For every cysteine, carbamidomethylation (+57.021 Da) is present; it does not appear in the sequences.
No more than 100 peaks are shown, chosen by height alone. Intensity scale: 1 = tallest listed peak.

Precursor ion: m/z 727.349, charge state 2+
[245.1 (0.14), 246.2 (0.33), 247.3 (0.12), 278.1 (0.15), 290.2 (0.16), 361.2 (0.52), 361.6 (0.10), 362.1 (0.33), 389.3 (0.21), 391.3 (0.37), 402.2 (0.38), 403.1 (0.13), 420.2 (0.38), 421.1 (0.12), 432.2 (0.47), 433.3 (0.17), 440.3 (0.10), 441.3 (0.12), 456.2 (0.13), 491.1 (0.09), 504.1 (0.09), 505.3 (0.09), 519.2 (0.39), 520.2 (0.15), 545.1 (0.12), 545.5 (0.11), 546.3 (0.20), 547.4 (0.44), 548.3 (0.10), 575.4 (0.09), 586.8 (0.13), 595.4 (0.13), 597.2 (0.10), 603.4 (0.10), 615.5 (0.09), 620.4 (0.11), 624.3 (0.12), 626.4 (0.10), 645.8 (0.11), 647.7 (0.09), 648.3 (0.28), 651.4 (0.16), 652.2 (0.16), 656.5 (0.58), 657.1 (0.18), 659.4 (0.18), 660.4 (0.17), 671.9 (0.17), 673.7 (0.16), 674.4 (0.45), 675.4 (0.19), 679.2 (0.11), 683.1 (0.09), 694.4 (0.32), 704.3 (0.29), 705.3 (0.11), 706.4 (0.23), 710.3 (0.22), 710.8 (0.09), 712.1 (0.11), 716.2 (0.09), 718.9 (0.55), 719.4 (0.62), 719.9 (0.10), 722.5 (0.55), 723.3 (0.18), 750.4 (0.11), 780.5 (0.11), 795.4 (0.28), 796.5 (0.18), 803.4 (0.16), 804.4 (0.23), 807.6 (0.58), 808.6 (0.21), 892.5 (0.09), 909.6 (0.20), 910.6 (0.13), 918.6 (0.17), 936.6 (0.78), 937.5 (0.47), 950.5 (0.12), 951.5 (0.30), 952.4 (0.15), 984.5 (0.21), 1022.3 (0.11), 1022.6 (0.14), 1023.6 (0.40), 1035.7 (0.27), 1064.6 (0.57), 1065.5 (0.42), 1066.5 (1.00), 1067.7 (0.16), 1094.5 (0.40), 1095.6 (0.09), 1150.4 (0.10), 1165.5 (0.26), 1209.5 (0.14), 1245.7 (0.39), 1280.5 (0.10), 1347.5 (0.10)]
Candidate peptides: {"AAFVDFEEIADAR": "99%"}
Mods: none | Chemical formula: C65H96N16O22 | Calculated monoisotopic mass: 1452.6885 Da | Intensity explained: 19% | Organism: Prymnesium parvum
Annotated peaks: y11^2 at 656.5, y3 at 361.2, y4 at 432.2, y6 at 674.4, y7^2 at 402.2, y2 at 246.2, b4 at 389.3, y6 13C at 675.4, y4 13C at 433.3, b6 at 651.4, b3 at 290.2, y7 at 803.4, b9 at 1022.6, y8 at 950.5, b7 at 780.5, b5 at 504.1

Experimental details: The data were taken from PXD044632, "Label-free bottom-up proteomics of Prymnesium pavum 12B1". The sample under study is from Prymnesium parvum. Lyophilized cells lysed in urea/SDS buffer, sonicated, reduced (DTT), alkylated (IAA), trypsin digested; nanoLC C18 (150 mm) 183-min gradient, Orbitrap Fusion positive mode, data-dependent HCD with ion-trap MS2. Sample details: strain: 12B1; material: lyophilized cell pellet; extract: tryptic peptides (urea/SDS lysate). Proteolysis: trypsin. Which instrument and fragmentation? Orbitrap Fusion and CID. Expect fragment mass errors of up to 0.5 m/z.